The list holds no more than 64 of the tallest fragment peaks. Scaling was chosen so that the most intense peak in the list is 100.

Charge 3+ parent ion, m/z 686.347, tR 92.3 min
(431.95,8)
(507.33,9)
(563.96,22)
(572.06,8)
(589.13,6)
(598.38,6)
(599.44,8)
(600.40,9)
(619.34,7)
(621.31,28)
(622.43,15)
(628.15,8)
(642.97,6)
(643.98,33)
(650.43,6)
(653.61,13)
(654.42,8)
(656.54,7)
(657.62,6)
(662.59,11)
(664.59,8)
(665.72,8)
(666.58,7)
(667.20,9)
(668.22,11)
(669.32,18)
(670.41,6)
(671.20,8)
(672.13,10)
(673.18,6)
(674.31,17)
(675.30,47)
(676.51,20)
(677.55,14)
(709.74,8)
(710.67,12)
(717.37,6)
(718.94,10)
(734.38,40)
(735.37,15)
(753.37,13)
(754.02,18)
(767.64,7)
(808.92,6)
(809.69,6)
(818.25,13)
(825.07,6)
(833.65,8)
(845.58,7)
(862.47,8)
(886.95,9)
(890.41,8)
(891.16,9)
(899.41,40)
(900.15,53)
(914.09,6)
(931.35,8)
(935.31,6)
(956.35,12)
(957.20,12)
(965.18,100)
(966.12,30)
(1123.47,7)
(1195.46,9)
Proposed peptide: KMYEHIETYKLNGQFR [very strong]
Mods: none | Molecular formula: C93H141N25O26S | Calculated mass: 2056.0200 Da | Intensity explained: 44%
Peak annotations:
* 507.33 = y_4
* 621.31 = y_5
* 734.38 = y_6
* 862.47 = y_7
* 563.96 = y_9(2+)
* 753.37 = y_12(2+)
* 818.25 = y_13(2+)
* 899.41 = y_14(2+)
* 965.18 = y_15(2+)
* 643.98 = y_15(3+)
* 931.35 = b_7
* 1195.46 = b_9
* 598.38 = b_9(2+)
* 662.59 = b_10(2+)
* 718.94 = b_11(2+)
* 717.37 = y_6-17
* 671.20 = b_5-18
* 622.43 = y_5 iso1
* 735.37 = y_6 iso1

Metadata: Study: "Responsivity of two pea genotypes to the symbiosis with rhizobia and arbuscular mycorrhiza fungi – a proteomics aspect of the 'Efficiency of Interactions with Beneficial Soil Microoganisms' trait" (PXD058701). Source organism: Lathyrus oleraceus. Sample conditions: strain: k-8274 (cv. Vendevil, highly responsive); material: root; treatment: Rhizobium leguminosarum bv. viciae RCAM 1026 + arbuscular mycorrhizal fungi; time: 4 weeks growth; medium: non-sterile soil. Proteins were digested with trypsin. The spectra come from LTQ Orbitrap, and fragmentation was by CID. Low-resolution MS/MS; allow 0.5 m/z on fragment masses.